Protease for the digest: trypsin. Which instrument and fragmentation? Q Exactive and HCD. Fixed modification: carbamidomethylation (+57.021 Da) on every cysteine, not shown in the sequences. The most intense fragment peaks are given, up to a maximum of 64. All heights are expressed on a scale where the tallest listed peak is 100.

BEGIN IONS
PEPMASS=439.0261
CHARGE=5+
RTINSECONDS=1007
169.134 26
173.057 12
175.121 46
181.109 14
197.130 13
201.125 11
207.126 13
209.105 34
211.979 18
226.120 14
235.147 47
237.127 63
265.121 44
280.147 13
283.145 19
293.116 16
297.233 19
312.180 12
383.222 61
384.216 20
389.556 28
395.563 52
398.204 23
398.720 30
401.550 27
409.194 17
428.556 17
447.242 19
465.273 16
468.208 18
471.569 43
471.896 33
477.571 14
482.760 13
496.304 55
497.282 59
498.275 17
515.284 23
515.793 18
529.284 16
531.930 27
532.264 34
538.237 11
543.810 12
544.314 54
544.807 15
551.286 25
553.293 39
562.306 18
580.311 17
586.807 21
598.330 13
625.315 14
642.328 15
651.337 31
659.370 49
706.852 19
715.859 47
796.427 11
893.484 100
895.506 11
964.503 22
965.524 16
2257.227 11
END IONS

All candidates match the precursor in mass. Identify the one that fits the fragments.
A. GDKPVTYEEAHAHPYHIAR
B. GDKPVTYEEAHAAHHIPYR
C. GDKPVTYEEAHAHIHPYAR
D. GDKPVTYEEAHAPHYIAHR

The answer is D. Tally of matched b and y ions: 16 for A, 14 for B, 14 for C and 20 for D.

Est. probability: 0.99
Peaks accounted for: 169.13 [internal PV-CO], 173.06 [b2], 175.12 [y1], 181.11 [internal AH-CO], 197.13 [internal PV], 201.13 [internal VT], 209.11 [internal AH], 237.13 [internal TY-CO], 265.12 [internal TY], 283.15 [b3-H2O], 293.12 [internal YE], 312.18 [y2], 383.22 [y3], 398.20 [b4], 398.72 [y6 2+], 447.24 [y7 2+], 477.57 [y12 3+], 482.76 [y8 2+], 496.30 [y4], 497.28 [b5], 531.93 [y13 3+], 532.26 [y13 3+ isotope], 551.29 [y9 2+], 580.31 [b6-H2O], 586.81 [y10 2+], 598.33 [b6], 642.33 [y5-NH3], 651.34 [y11 2+], 659.37 [y5], 706.85 [y12-H2O 2+], 715.86 [y12 2+], 796.43 [y6], 893.48 [y7], 964.50 [y8]